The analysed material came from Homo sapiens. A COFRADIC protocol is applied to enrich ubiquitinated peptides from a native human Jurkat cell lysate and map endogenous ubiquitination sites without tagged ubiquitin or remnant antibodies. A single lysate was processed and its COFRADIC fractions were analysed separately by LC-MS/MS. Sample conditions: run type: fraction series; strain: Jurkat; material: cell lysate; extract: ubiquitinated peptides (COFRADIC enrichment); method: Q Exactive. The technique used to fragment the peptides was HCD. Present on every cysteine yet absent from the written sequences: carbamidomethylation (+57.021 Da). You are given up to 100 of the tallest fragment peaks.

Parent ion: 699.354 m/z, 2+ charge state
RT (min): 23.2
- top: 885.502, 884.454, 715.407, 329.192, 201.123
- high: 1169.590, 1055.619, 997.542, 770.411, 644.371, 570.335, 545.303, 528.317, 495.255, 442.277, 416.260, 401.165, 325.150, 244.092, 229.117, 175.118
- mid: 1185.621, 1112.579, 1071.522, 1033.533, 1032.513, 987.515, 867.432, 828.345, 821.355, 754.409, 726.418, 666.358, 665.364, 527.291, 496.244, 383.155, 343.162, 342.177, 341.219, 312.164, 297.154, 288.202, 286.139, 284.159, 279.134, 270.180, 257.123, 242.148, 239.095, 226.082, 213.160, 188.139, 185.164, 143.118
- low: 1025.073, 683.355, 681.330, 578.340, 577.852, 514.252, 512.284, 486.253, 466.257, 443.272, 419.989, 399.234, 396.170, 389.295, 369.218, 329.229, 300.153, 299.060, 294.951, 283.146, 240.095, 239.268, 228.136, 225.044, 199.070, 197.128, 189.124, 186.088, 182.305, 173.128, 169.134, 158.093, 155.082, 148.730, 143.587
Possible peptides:
#1 DLGDINAEQLPGR: confident
Mods: none
Chemical formula: C58H96N18O22
Theoretical neutral mass: 1396.6947 Da
Share of listed intensity explained: 49%
Backbone bonds with an ion: 9 of 12
Protein: Phospholipase A-2-activating protein (PLAA, Q9Y263)
Protein positions: 328-340
Labelled peaks:
175.118 → y1
329.192 → y3
442.277 → y4
570.335 → y5
770.411 → y7
884.454 → y8
997.542 → y9
1112.579 → y10
1169.590 → y11
229.117 → b2
286.139 → b3
401.165 → b4
514.252 → b5
158.093 → y1-NH3
312.164 → y3-NH3
867.432 → y8-NH3
383.155 → b4-H2O
496.244 → b5-H2O
201.123 → a2
486.253 → a5
155.082 → int PG
186.088 → int NA
228.136 → int IN
242.148 → int QL
343.162 → int DIN